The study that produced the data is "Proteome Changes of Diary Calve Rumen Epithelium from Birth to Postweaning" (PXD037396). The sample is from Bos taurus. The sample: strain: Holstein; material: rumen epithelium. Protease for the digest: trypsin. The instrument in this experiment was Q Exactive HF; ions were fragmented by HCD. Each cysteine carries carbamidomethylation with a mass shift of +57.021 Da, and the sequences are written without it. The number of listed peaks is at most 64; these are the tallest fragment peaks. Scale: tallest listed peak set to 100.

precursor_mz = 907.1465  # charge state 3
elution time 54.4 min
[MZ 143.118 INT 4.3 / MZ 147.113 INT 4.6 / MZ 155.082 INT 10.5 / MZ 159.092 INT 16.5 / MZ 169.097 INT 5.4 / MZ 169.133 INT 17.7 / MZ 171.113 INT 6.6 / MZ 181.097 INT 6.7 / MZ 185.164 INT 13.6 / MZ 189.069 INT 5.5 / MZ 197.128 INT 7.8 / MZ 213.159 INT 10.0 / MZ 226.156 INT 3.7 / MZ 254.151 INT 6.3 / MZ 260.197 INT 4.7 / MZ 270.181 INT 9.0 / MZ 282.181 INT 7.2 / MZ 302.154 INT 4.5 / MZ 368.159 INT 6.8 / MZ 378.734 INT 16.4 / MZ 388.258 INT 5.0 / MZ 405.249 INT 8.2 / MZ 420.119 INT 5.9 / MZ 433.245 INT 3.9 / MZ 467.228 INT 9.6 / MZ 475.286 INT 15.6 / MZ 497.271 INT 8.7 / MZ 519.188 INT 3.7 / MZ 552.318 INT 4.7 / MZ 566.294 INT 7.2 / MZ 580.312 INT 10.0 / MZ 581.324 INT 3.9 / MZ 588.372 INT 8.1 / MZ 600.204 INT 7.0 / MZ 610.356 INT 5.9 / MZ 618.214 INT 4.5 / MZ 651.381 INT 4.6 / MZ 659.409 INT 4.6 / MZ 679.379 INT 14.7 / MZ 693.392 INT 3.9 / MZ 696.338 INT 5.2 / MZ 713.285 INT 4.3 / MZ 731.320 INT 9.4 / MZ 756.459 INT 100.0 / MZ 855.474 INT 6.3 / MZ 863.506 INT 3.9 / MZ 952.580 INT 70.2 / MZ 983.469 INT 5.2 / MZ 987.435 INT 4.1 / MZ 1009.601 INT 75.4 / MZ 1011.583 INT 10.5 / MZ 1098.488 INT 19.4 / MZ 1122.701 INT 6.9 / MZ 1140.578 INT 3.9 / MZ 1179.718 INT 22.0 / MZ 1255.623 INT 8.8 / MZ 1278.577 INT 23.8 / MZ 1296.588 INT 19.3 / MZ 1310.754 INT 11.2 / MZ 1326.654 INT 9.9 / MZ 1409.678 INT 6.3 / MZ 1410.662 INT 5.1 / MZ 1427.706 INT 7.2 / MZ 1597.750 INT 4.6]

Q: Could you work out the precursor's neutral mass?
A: The m/z less the proton mass (1.00728), all multiplied by 3, is 2718.418 Da.

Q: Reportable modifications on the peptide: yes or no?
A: No, there is none to report.

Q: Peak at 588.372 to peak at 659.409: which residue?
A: The difference is 71.037, which corresponds to alanine (A), residue mass 71.037.

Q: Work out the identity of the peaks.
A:
y(8)	756.459
y(11)	1009.601
y(10)	952.580
b(12)-18	1278.577
y(13)	1179.718
b(10)	1098.488
b(12)	1296.588
internal PV-28	169.133
y(8)^2	378.734
y(5)	475.286
b(6)	679.379
a(2)	185.164
y(14)	1310.754
internal GP	155.082
b(2)	213.159
b(5)	580.312
internal VGYF	467.228
b(3)	270.181
internal PAISGA	497.271
a(4)	405.249
y(6)	588.372
internal PV	197.128
internal PAI	282.181
y(12)	1122.701
internal GYF	368.159
internal GI	171.113
b(13)	1409.678
internal GPV	254.151
internal SGCD	420.119
internal MG	189.069
internal PA	169.097
b(9)	983.469
y(4)	388.258
y(2)	260.197
a(5)	552.318
b(15)	1597.750
y(7)	659.409
y(1)	147.113
internal IMG	302.154
internal GI-28	143.118
b(4)	433.245

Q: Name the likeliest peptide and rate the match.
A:
#1 IVGYFVSGCDPTIMGIGPVPAISGALK (high, 99%)

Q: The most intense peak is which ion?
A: The ion y(8) gives the peak at m/z 756.459; it corresponds to the last 8 residues (PAISGALK), charge 1+.